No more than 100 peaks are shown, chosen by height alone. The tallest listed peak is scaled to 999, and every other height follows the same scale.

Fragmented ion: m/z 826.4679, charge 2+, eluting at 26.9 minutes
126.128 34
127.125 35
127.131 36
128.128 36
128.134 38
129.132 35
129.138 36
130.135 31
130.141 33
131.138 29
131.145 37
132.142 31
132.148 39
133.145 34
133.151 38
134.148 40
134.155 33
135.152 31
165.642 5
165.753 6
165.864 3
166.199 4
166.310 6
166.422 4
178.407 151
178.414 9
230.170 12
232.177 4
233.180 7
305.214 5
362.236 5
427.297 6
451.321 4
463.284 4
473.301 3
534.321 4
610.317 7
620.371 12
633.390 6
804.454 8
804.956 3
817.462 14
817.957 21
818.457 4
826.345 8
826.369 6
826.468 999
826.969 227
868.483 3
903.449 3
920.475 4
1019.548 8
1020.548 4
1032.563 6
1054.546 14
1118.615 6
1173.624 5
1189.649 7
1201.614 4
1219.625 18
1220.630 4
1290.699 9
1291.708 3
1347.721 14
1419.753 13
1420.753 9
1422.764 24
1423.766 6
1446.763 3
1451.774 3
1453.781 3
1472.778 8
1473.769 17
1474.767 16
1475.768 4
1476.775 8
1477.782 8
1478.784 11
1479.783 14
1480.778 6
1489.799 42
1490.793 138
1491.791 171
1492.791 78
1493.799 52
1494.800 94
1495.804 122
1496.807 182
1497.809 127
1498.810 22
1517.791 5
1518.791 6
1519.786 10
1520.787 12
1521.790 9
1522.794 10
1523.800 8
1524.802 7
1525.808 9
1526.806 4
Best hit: (tmtpro)-GTAVVNGEFK(tmtpro) + a sodium ion in place of a proton (+21.982 Da) (site open)
Est. probability: 0.40
Neutral mass: 1650.921 Da
Peak annotations: 451.321 y1 +K(tmtpro), 920.475 y5, 1019.548 y6 +V, 1118.615 y7 +V, 1189.649 y8 +A, 1290.699 y9 +T, 362.236 b1 +(tmtpro)-G, 463.284 b2 +T, 534.321 b3 +A, 633.390 b4 +V, 1054.546 b8, 1201.614 b9 +F, 903.449 y5-NH3, 1173.624 a9, 817.462 precursor-H2O²⁺, 817.957 precursor-NH3²⁺, 826.468 precursor²⁺, 305.214 intact tag, 126.128 tag reporter, 127.125 tag reporter, 127.131 tag reporter, 128.128 tag reporter, 128.134 tag reporter, 129.132 tag reporter, 129.138 tag reporter, 130.135 tag reporter, 130.141 tag reporter, 131.138 tag reporter, 131.145 tag reporter, 132.142 tag reporter, 132.148 tag reporter, 133.145 tag reporter, 133.151 tag reporter, 134.148 tag reporter, 134.155 tag reporter, 135.152 tag reporter, 818.457 precursor-NH3²⁺ 13C, 826.969 precursor²⁺ 13C, 1020.548 y6 13C, 1291.708 y9 13C

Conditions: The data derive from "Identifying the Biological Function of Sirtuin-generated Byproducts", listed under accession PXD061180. The specimen is from Homo sapiens. Sample details: strain: HCT116; material: cell lysate; extract: soluble fraction after 48-58 °C heat gradient; multiplexed treatments: water control, O-acetyl-ADP-ribose, ADP-ribose, nicotinamide, NAD, AMP (1 mM each). The protease used was trypsin. The measurements used Orbitrap Fusion Lumos as the mass spectrometer and HCD for fragmentation.